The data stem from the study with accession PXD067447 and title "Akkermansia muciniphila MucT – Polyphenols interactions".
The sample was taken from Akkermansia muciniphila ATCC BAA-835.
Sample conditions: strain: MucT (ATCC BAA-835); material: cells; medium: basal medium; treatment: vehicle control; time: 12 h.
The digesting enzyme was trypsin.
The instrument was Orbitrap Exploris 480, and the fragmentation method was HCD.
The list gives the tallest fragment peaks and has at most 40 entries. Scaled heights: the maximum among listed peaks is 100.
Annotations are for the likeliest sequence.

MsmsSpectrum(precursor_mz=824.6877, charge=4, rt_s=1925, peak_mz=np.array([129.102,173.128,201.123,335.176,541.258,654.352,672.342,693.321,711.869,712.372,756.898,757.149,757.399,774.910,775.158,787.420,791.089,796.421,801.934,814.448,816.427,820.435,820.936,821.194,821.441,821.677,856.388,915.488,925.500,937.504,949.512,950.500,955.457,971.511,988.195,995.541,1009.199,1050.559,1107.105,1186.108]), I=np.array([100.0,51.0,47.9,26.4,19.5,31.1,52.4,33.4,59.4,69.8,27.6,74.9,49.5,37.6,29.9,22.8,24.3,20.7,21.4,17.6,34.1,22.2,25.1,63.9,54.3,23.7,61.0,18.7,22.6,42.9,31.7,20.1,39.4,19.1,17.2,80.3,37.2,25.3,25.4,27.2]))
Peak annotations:
  129.102 y1-H2O
  757.149 y28^4 M+1
  712.372 y13^2 M+1
  856.388 y8
  711.869 y13^2
  173.128 a2
  757.399 y28^4 M+2
  201.123 b2
  937.504 b18^2
  955.457 y9
  693.321 y7
  949.512 b27^3
  756.898 y28^4
  1186.108 y22^2
  335.176 y3
  1107.105 b21^2
  1050.559 b20^2
  791.089 y22^3
  925.500 b9
  820.435 prec-NH3^4
Peptide matches:
* SIAPEDAKLPPALEIRGDPELKVYGSVDMGK	fairly confident
Modifications: none
Formula: C146H239N37O47S
Theoretical neutral mass: 3294.7170 Da
Intensity explained: 57%
Bonds covered: 11 of 30
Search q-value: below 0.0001
Protein: Uncharacterized protein (Amuc_1828, B2UN35)
Location: 413-443
Taxon: Akkermansia muciniphila
Observed mass: 3294.722 Da
Order not shown by the fragments: S1-I2, P4-L9, P10-D18, P19-E20, G25-V27, M29-K31